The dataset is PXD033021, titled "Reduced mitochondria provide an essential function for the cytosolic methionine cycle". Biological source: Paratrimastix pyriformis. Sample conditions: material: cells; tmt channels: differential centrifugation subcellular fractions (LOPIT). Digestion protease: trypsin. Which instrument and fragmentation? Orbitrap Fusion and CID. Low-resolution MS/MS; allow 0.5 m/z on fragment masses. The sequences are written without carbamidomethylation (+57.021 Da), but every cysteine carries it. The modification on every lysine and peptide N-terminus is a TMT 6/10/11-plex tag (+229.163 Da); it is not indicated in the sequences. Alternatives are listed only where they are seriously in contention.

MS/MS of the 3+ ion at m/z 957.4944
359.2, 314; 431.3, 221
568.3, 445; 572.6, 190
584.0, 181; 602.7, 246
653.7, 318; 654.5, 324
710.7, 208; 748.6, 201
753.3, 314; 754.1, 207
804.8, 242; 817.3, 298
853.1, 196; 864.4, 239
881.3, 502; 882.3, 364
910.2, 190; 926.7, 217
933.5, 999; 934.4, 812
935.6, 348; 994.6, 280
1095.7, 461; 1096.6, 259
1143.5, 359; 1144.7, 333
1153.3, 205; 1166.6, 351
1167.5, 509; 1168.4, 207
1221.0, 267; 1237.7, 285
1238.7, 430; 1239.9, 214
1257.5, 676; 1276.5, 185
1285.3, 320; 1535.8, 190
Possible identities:
1) EPGSFGEPLYLDVAATIQNAHQQR, firm, 99%
Modifications: only the fixed ones
Theoretical neutral mass: 2869.4562 Da
Explained intensity: 50%
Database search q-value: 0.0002
Neutral mass: 2869.461 Da
Assignments: 933.5 b7; 881.3 y7; 1095.7 y9; 568.3 y4; 882.3 y7 iso1; 1143.5 b9; 1166.6 y10; 753.3 y6; 359.2 b1; 817.3 b13^2+; 1237.7 y11; 994.6 y8; 1221.0 b21^2+; 1096.6 y9 iso1; 864.4 y15^2+ or y7-NH3; 431.3 y3; 710.7 b11^2+; 853.1 b14^2+; 584.0 y10^2+